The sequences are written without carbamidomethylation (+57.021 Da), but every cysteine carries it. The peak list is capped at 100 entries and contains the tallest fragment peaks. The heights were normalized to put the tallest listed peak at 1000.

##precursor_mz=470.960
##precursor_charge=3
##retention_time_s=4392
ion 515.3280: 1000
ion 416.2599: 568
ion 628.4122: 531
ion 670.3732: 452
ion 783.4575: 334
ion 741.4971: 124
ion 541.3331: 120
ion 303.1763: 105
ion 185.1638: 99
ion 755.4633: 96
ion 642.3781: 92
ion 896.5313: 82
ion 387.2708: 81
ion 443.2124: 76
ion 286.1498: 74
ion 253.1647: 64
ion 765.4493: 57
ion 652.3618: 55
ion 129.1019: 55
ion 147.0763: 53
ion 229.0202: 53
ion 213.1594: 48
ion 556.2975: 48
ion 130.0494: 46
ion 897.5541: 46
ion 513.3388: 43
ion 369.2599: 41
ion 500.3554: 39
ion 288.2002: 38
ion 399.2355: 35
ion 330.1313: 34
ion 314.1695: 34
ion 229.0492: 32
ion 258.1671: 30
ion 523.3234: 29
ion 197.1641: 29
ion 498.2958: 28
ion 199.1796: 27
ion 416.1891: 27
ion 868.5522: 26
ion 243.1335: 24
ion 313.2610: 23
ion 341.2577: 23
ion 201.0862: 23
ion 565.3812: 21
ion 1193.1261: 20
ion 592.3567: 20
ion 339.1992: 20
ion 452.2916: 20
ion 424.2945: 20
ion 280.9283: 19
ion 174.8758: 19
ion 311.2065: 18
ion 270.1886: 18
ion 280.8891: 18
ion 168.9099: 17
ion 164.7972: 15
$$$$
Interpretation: KVLEAELLVLRQ - confident
Mods: none | Formula: C64H115N17O18 | Cleavages seen: 9 of 11 | From protein: Neurofilament light polypeptide (NEFL, P07196) | Residues: 116-127 | Species: Homo sapiens | Order not fixed by the main ion series: K1-V2, E4-A5
Assignments: y1 (147.0763), y2 (303.1763), y3 (416.2599), y4 (515.3280), y4^2 (258.1671), y5 (628.4122), y6 (741.4971), y10^2 (592.3567), b3 (341.2577), b5 (541.3331), b6 (670.3732), b7 (783.4575), b8 (896.5313), y1-17 (130.0494), y2-17 (286.1498), y3-17 (399.2355), y4-17 (498.2958), b5-18 (523.3234), b6-18 (652.3618), b7-18 (765.4493), a3 (313.2610), a5 (513.3388), a6 (642.3781), a7 (755.4633), a8 (868.5522), internal-VL-28 (185.1638), internal-EA (201.0862), internal-VL (213.1594), internal-LE (243.1335), internal-LEA (314.1695), internal-VLR (369.2599), internal-LEAE (443.2124)

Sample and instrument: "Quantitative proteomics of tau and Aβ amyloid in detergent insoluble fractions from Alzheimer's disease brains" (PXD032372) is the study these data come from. Material from Homo sapiens was analysed. Sample conditions: material: frontal cortex; clinical group: Alzheimer's disease. The digest was prepared with Lys-N. Acquisition details: instrument Orbitrap Eclipse, fragmentation HCD.